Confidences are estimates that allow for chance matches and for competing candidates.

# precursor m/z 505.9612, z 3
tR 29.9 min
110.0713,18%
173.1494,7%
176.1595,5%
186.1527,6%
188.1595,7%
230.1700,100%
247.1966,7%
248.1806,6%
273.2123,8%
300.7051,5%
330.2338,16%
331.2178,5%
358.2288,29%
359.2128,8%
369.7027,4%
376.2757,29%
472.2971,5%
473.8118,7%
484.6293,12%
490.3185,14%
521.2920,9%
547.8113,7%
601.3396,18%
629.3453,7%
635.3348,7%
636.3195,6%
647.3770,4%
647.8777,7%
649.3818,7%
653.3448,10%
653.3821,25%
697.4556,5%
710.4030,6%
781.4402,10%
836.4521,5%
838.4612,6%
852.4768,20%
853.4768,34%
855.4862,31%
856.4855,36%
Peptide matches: {"[+229.1629]-ELEHM[+15.9949]VRK[+229.1629]": "confident"}
Mods: a TMT 6/10/11-plex tag on the N-terminus, oxidation on M5 and a TMT 6/10/11-plex tag on K8
Calculated mass: 1514.8645 Da
Mass error: -1.8 ppm
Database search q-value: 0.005
Organism: Mus musculus
Neutral mass: 1514.862 Da
Stretches of unproven order: M5-R7
Interpreted peaks:
y1+	376.2757
b1+	359.2128
b2+	472.2971
b3+	601.3396
b4++	369.7027
a1+	331.2178
precursor-CH4SO+++	484.6293
imm(H)	110.0713
tag ion	230.1700

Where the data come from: Sample species: Mus musculus. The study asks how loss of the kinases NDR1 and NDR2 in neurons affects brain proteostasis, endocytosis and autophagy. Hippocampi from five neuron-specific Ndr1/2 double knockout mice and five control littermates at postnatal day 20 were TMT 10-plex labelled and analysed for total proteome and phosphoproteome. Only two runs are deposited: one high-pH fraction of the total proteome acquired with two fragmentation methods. Sample conditions: strain: C57BL/6J background; material: hippocampus; time: postnatal day 20; extract: total proteome (phospho-enrichment flow-through), high-pH reversed-phase fraction; tmt mix: 5 control and 5 Ndr1/2 double knockout hippocampi; fraction: high-pH fraction 4. Proteins were digested with trypsin. Tandem mass spectra were obtained on Orbitrap Eclipse by means of HCD fragmentation.